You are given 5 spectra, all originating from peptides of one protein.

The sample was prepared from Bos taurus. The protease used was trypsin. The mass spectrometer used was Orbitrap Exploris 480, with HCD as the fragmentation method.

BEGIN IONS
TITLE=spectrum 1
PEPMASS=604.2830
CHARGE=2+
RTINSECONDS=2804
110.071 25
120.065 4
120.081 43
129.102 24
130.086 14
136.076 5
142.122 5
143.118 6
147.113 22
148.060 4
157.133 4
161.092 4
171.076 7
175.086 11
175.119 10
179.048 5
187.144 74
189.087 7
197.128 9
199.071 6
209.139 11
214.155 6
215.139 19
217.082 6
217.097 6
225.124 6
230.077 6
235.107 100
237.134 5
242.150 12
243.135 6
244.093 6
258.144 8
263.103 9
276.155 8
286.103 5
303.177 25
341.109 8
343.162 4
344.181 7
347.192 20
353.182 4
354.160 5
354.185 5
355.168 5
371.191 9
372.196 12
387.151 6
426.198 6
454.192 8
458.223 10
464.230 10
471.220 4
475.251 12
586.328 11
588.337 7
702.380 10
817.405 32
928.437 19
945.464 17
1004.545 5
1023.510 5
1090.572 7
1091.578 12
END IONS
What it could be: {"DFQDNLQAEK": "confident, 99%"}
Assignments: 120.081 [immonium F] | 129.102 [y1-H2O] | 130.086 [y1-NH3] | 147.113 [y1] | 214.155 [internal LQ-CO] | 230.077 [internal DN] | 235.107 [a2] | 242.150 [internal LQ] | 244.093 [internal QD] | 258.144 [y2-H2O] | 263.103 [b2] | 276.155 [y2] | 343.162 [internal DNL] | 347.192 [y3] | 458.223 [y4-NH3] | 464.230 [y8-H2O²⁺] | 471.220 [internal QDNL] | 475.251 [y4] | 588.337 [y5] | 702.380 [y6] | 817.405 [y7] | 928.437 [y8-NH3] | 945.464 [y8]

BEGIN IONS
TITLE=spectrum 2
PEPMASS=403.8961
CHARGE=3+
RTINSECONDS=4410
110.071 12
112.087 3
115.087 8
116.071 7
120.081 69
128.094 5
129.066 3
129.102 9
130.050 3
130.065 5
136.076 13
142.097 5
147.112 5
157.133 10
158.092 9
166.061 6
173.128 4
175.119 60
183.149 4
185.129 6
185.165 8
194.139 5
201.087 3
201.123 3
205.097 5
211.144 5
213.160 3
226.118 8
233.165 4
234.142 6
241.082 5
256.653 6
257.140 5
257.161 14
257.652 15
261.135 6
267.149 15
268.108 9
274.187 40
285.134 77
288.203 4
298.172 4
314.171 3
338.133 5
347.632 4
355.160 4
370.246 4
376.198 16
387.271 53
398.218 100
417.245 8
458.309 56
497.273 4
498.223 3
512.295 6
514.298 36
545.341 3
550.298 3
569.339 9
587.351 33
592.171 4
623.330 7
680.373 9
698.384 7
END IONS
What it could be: {"FHIPQEALVR": "confident, 99%"}
Assignments: 110.071 [immonium H] | 112.087 [immonium R-NH3] | 120.081 [immonium F] | 157.133 [internal AL-CO] | 158.092 [y1-NH3] | 175.119 [y1] | 183.149 [internal IP-CO] | 185.129 [internal AL] | 185.165 [internal LV-CO] | 194.139 [y3²⁺] | 201.087 [internal EA] | 211.144 [internal IP] | 213.160 [internal LV] | 226.118 [internal PQ] | 257.140 [a2] | 257.161 [y2-NH3] | 274.187 [y2] | 285.134 [b2] | 314.171 [internal EAL] | 355.160 [internal PQE] | 370.246 [y3-NH3] | 387.271 [y3] | 398.218 [b3] | 458.309 [y4] | 569.339 [y5-H2O] | 587.351 [y5] | 623.330 [b5] | 698.384 [y6-NH3]

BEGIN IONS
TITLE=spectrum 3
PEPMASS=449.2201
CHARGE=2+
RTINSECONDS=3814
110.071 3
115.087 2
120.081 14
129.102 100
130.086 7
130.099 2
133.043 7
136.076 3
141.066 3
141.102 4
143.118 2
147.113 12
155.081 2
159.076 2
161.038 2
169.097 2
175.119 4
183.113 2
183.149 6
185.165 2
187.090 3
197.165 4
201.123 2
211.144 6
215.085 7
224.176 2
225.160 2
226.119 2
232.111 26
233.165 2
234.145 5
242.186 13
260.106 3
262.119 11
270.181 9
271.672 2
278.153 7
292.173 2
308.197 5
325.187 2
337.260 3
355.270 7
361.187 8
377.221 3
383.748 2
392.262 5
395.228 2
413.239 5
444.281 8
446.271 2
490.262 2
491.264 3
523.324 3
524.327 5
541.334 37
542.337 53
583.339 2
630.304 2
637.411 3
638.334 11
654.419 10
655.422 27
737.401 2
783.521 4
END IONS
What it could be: {"C[+57.0215]VFNVMK": "confident, 99%"}
Assignments: 120.081 [immonium F] | 129.102 [y1-H2O] | 130.086 [y1-NH3] | 133.043 [a1] | 147.113 [y1] | 232.111 [a2] | 260.106 [b2] | 278.153 [y2] | 377.221 [y3] | 491.264 [y4] | 638.334 [y5] | 737.401 [y6]
Probably co-isolated: LKLPPLSK, 2+, precursor 448.30. Ions: 234.145 [y2] | 242.186 [b2] | 355.270 [b3] | 444.281 [y4] | 541.334 [y5] | 654.419 [y6]

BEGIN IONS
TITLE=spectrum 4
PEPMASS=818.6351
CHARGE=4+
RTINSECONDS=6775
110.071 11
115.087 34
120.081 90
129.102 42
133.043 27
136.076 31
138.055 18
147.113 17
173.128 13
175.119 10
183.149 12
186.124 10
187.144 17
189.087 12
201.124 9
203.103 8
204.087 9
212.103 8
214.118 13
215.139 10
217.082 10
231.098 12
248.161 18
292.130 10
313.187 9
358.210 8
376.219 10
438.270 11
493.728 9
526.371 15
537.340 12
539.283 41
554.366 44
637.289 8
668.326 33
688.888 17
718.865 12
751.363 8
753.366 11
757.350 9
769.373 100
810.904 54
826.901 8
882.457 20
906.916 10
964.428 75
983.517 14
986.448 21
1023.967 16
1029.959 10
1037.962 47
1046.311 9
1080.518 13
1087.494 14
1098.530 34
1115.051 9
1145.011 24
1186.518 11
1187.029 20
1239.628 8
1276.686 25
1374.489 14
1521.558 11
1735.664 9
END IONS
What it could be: {"KIVNVPNTEEDEHFC[+57.0215]DFVDTLTEYQTK": "confident, 99%"}
Assignments: 110.071 [immonium H] | 120.081 [immonium F] | 129.102 [y1-H2O] | 133.043 [immonium C(cam)] | 136.076 [immonium Y] | 147.113 [y1] | 186.124 [internal VN-CO] | 187.144 [internal TL-CO] | 189.087 [internal DT-CO] | 203.103 [internal TE-CO] | 212.103 [internal PN] | 214.118 [internal VN] | 215.139 [internal TL] | 217.082 [internal DT] | 231.098 [internal TE] | 248.161 [y2] | 292.130 [internal YQ] | 313.187 [internal VNV] | 358.210 [y3-H2O] | 376.219 [y3] | 438.270 [b4-NH3] | 526.371 [a5] | 537.340 [b5-NH3] | 539.283 [y4] | 554.366 [b5] | 668.326 [y5] | 751.363 [y6-H2O] | 753.366 [b13²⁺] | 769.373 [y6] | 826.901 [b14²⁺] | 882.457 [y7] | 906.916 [b15²⁺] | 964.428 [b16²⁺] | 1037.962 [b17²⁺] | 1080.518 [y9-H2O] | 1087.494 [b18²⁺] | 1098.530 [y9] | 1145.011 [b19²⁺] | 1187.029 [b20-NH3²⁺] | 1239.628 [b11]

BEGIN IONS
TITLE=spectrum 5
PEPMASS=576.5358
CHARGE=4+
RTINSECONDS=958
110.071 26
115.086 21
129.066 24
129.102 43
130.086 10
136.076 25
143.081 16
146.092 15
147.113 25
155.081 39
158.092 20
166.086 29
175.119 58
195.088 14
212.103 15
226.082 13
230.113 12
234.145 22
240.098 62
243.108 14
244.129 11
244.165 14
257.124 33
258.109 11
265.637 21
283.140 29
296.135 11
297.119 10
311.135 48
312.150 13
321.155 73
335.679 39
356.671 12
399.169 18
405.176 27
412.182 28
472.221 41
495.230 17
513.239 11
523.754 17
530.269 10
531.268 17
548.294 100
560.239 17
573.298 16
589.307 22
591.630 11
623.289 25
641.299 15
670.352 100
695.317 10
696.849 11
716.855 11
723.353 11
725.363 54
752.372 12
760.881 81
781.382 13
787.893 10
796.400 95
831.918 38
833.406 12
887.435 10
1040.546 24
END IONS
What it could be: {"QQAANQAAAGSQHGGKQPGGGPASK": "confident, 99%"}
Assignments: 110.071 [immonium H] | 115.086 [internal AA-CO] | 129.066 [internal AG] | 129.102 [y1-H2O] | 130.086 [y1-NH3] | 143.081 [internal AA] | 147.113 [y1] | 155.081 [internal PG] | 195.088 [internal HG] | 212.103 [internal PGG] | 234.145 [y2] | 240.098 [b2-NH3] | 243.108 [internal NQ] | 257.124 [b2] | 283.140 [internal QPG] | 311.135 [b3-NH3] | 335.679 [y8²⁺] | 495.230 [b5-H2O] | 513.239 [b5] | 531.268 [y18³⁺] | 573.298 [y7] | 589.307 [y13²⁺] | 623.289 [b6-H2O] | 641.299 [b6] | 670.352 [y8] | 695.317 [b7-NH3] | 696.849 [y15²⁺] | 716.855 [y16-NH3²⁺] | 725.363 [y16²⁺] | 752.372 [y17-NH3²⁺] | 760.881 [y17²⁺] | 781.382 [y9-NH3] | 787.893 [y18-NH3²⁺] | 796.400 [y18²⁺] | 831.918 [y19²⁺] | 887.435 [y20-NH3²⁺] | 1040.546 [y12]

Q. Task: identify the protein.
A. Rod cGMP-specific 3',5'-cyclic phosphodiesterase subunit alpha (PDE6A, P11541).

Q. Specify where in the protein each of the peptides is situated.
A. DFQDNLQAEK (67-76), CVFNVMK (77-83), KIVNVPNTEEDEHFCDFVDTLTEYQTK (149-175), FHIPQEALVR (535-544), QQAANQAAAGSQHGGKQPGGGPASK (830-854).

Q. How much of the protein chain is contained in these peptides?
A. Coverage 9% (79/859 residues).